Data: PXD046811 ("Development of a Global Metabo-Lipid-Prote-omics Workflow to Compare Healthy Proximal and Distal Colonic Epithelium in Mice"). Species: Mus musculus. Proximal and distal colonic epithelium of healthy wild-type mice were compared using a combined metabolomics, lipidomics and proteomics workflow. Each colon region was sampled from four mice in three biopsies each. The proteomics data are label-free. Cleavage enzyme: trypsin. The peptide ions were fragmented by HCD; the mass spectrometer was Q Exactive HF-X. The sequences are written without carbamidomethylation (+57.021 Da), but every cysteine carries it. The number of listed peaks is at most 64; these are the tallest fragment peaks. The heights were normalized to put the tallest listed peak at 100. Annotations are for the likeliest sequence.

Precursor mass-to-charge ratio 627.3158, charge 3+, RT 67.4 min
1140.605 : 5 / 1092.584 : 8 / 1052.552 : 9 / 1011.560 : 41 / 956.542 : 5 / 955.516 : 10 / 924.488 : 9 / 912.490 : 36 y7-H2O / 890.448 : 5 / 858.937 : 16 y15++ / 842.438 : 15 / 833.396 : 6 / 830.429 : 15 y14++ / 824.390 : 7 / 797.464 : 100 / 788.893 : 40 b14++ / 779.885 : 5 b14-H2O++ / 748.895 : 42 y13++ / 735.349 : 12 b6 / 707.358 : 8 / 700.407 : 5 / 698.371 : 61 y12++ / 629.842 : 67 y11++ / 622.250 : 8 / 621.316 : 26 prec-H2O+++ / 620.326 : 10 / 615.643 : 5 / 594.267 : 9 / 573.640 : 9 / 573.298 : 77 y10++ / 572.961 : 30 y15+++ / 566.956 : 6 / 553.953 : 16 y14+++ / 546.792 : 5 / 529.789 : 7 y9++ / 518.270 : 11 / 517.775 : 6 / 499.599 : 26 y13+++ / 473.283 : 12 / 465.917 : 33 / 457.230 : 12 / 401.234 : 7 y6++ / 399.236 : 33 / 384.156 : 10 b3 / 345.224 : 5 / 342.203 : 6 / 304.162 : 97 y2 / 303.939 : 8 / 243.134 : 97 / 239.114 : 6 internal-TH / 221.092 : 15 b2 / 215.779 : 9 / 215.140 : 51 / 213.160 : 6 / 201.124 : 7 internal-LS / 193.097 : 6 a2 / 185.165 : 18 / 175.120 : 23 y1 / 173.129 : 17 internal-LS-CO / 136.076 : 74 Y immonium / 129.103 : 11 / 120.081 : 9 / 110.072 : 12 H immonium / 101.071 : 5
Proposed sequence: YGYTHLSAGELLRDER
Conf.: 99%
Modifications: none
Elemental formula: C82H126N24O27
Precursor mass error: +1.7 ppm
Explained intensity: 55%
Protein: UMP-CMP kinase (Cmpk1, Q9DBP5)
Location: 27-42
Taxon: Mus musculus
Neutral mass: 1878.926 Da
Probable second peptide in the scan: LEVDPNIQAVR, charge 2, m/z 627.35; its peaks: b2 = 243.134, b3 = 342.203, y3 = 345.224, b4 = 457.230, y4 = 473.283, y6 = 700.407, y7 = 797.464, y9 = 1011.560, y10 = 1140.605